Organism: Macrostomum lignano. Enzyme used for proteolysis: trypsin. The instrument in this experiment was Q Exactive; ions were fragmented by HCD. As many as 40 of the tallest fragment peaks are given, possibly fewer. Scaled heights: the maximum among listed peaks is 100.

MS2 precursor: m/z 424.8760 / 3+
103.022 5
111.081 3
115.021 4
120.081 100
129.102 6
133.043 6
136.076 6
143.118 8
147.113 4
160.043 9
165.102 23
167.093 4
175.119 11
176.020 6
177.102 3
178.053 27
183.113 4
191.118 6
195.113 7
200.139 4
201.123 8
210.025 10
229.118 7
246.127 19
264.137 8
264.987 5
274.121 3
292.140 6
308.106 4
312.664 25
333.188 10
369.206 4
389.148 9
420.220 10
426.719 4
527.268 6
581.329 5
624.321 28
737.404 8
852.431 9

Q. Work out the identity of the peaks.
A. 175.12 y1 | 333.19 y3 | 527.27 y4 | 264.14 y4 2+ | 624.32 y5 | 312.66 y5 2+ | 737.40 y6 | 369.21 y6 2+ | 852.43 y7 | 426.72 y7 2+ | 308.11 b2 | 201.12 internal ID-CO | 229.12 internal ID | 246.13 internal C[Carbamidomethyl]I-CO | 274.12 internal C[Carbamidomethyl]I | 292.14 internal PH[Carbamidomethyl] | 389.15 internal C[Carbamidomethyl]ID | 120.08 immonium F | 133.04 immonium C(cam)

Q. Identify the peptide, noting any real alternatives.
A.
1. FC[Carbamidomethyl]IDLPH[Carbamidomethyl]SAR 90%

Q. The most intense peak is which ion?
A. Identity of m/z 120.081: immonium F - the immonium ion of phenylalanine.